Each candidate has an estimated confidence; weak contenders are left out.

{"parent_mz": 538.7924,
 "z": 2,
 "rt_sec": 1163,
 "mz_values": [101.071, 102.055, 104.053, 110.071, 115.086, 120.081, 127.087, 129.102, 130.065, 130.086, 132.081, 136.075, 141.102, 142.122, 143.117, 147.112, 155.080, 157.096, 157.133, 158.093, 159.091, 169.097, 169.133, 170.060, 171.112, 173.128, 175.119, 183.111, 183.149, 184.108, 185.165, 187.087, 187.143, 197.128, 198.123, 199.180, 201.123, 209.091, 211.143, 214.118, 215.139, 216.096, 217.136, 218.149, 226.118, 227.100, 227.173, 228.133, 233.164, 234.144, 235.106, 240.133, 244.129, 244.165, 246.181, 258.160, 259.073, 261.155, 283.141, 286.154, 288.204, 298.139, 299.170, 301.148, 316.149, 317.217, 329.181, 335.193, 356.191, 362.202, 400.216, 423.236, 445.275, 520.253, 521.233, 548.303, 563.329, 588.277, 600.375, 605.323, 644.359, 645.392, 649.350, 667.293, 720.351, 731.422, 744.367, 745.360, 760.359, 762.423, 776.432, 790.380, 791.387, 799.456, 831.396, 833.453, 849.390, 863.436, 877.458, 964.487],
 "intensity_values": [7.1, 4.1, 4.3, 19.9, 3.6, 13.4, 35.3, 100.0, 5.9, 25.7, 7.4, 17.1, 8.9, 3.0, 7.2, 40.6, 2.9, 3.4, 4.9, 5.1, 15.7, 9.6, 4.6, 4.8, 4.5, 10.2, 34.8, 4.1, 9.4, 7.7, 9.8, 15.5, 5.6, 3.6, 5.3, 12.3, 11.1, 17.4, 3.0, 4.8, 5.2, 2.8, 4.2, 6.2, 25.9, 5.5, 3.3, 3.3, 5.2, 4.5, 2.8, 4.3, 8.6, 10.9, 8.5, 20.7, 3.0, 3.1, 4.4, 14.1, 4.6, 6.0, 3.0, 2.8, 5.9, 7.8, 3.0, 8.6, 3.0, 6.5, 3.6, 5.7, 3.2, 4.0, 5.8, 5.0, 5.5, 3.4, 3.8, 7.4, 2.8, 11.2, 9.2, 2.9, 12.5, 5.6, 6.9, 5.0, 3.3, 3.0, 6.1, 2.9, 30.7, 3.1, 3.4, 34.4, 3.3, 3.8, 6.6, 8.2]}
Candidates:
1. DKGMSLQAVK 99%
Elemental formula: C45H81N13O15S | Error: +0.6 ppm | Intensity explained: 34% | Protein: Protein kinase domain-containing protein (PCOR1329_LOCUS56542, A0ABN9VFN7) | Protein positions: 655-664 | Precursor neutral mass: 1075.570 Da | Order not fixed by the main ion series: D1-K2, S5-L6
What each peak is:
147.112 → y1
246.181 → y2
317.217 → y3
445.275 → y4
645.392 → y6
776.432 → y7
833.453 → y8
244.129 → b2
301.148 → b3
760.359 → b7
831.396 → b8
129.102 → y1-H2O
130.086 → y1-NH3
226.118 → b2-H2O
227.100 → b2-NH3
283.141 → b3-H2O
299.170 → QAV internal
329.181 → SLQ internal
400.216 → SLQA internal
101.071 → imm Q
104.053 → imm M

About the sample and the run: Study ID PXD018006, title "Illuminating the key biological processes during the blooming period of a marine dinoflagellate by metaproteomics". Source species: Prorocentrum donghaiense. Experimental condition: material: cells (field phytoplankton); setting: coastal sea, dinoflagellate bloom area; extract: tryptic peptides, high-pH reversed-phase fraction. The digesting enzyme was trypsin. MS instrument: Q Exactive HF | fragmentation: HCD.